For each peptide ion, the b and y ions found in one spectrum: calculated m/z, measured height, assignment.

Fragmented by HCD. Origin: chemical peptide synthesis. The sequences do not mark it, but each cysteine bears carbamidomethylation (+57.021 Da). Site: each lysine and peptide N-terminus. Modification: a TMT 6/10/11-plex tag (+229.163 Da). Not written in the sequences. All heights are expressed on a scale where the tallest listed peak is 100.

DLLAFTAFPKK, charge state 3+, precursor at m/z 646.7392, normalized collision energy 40
345.197; 85 [b1] / 376.276; 51 [y1] / 415.797; 69 [y3^2] / 458.281; 73 [b2] / 489.331; 34 [y4^2]
524.850; 15 [y5^2] / 571.365; 91 [b3] / 575.373; 15 [y6^2] / 642.402; 100 [b4] / 648.908; 23 [y7^2]
684.426; 18 [y8^2] / 740.968; 11 [y9^2] / 789.471; 51 [b5] / 830.586; 93 [y3] / 890.518; 46 [b6]
961.556; 21 [b7] / 977.655; 12 [y4] / 1108.624; 13 [b8] / 1149.740; 13 [y6]

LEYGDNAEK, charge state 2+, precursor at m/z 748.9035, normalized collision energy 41
343.254; 63 [b1] / 376.276; 72 [y1] / 472.297; 100 [b2] / 505.318; 28 [y2] / 576.355; 24 [y3]
635.360; 25 [b3] / 690.398; 57 [y4] / 692.382; 12 [b4] / 805.425; 10 [y5] / 807.409; 68 [b5]
862.447; 30 [y6] / 921.452; 26 [b6] / 992.489; 15 [b7] / 1025.510; 25 [y7] / 1121.531; 19 [b8]
1154.553; 22 [y8]

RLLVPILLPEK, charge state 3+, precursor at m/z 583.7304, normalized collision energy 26
301.689; 25 [y3^2] / 356.258; 1 [b4^2] / 358.231; 6 [y4^2] / 376.276; 3 [y1] / 404.784; 2 [b5^2]
461.326; 8 [b6^2] / 505.318; 3 [y2] / 517.868; 35 [b7^2] / 519.842; 1 [y7^2] / 574.410; 100 [b8^2]
602.371; 75 [y3] / 622.936; 1 [b9^2] / 711.508; 3 [b4] / 715.455; 9 [y4] / 828.539; 3 [y5]
921.645; 4 [b6] / 1034.729; 10 [b7] / 1147.813; 12 [b8]

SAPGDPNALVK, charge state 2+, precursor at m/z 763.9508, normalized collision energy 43
317.202; 89 [b1] / 376.276; 67 [y1] / 388.239; 62 [b2] / 435.784; 1 [y6^2] / 475.344; 40 [y2]
542.314; 9 [b4] / 588.428; 21 [y3] / 657.341; 100 [b5] / 659.465; 15 [y4] / 773.508; 6 [y5]
868.436; 9 [b7] / 870.561; 51 [y6] / 939.473; 10 [b8] / 1042.609; 3 [y8] / 1052.557; 5 [b9]
1139.662; 7 [y9]

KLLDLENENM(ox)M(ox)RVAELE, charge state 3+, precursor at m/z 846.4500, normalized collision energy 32
148.060; 9 [y1] / 261.145; 11 [y2] / 294.218; 6 [b1^2] / 350.760; 10 [b2^2] / 407.302; 15 [b3^2]
464.815; 100 [b4^2] / 521.357; 12 [b5^2] / 585.879; 29 [b6^2] / 587.428; 3 [b1] / 642.900; 15 [b7^2]
700.512; 2 [b2] / 707.421; 18 [b8^2] / 716.394; 5 [y6] / 764.443; 10 [b9^2] / 813.596; 1 [b3]
837.960; 3 [b10^2] / 863.429; 1 [y7] / 928.623; 5 [b4] / 1041.707; 1 [b5] / 1074.582; 1 [b14^2]
1139.103; 2 [b15^2] / 1170.750; 2 [b6]

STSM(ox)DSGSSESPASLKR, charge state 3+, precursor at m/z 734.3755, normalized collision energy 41
175.119; 100 [y1] / 317.202; 57 [b1] / 366.750; 5 [y4^2] / 418.250; 38 [b2] / 450.795; 76 [y6^2]
494.311; 100 [y7^2] / 505.282; 46 [b3] / 532.377; 11 [y2] / 558.832; 20 [y8^2] / 602.348; 25 [y9^2]
645.461; 9 [y3] / 652.317; 11 [b4] / 674.375; 27 [y11^2] / 717.891; 78 [y12^2] / 732.493; 11 [y4]
767.344; 14 [b5] / 775.405; 16 [y13^2] / 803.530; 11 [y5] / 900.583; 65 [y6] / 987.615; 39 [y7]
998.430; 8 [b8] / 1116.657; 13 [y8] / 1203.689; 20 [y9] / 1347.743; 18 [y11] / 1434.775; 11 [y12]

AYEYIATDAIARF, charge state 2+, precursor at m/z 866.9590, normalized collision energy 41
166.086; 2 [y1] / 301.207; 66 [b1] / 322.187; 9 [y2] / 393.224; 8 [y3] / 464.271; 29 [b2]
506.309; 3 [y4] / 577.346; 100 [y5] / 593.313; 73 [b3] / 692.373; 6 [y6] / 756.377; 95 [b4]
784.420; 2 [b12^2] / 793.420; 32 [y7] / 864.457; 12 [y8] / 869.461; 41 [b5] / 940.498; 15 [b6]
977.541; 7 [y9] / 1041.545; 4 [b7] / 1140.605; 12 [y10] / 1156.572; 22 [b8] / 1227.609; 7 [b9]
1269.647; 5 [y11] / 1432.711; 5 [y12]

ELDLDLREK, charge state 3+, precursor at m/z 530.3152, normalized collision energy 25
387.755; 100 [y4^2] / 501.811; 12 [y6^2] / 505.318; 1 [y2] / 587.324; 5 [b3] / 815.435; 19 [b5]

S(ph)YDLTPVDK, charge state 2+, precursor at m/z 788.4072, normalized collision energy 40
376.276; 100 [y1] / 397.169; 14 [b1] / 491.303; 29 [y2] / 590.371; 4 [y3] / 675.259; 12 [b3]
687.424; 70 [y4] / 788.472; 27 [y5] / 901.556; 10 [y6] / 1016.583; 3 [y7] / 1179.646; 2 [y8]

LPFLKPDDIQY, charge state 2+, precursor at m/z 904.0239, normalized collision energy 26
310.140; 2 [y2] / 343.254; 83 [b1] / 440.307; 2 [b2] / 529.362; 18 [b5^2] / 587.375; 4 [b3]
635.402; 58 [b7^2] / 692.916; 100 [b8^2] / 700.460; 8 [b4] / 732.900; 31 [y10^2] / 749.458; 30 [b9^2]
750.330; 16 [y6] / 813.487; 73 [b10^2] / 1057.717; 17 [b5] / 1107.588; 10 [y7] / 1220.672; 5 [y8]
1269.797; 1 [b7] / 1367.741; 2 [y9] / 1384.824; 2 [b8] / 1464.794; 83 [y10] / 1497.908; 3 [b9]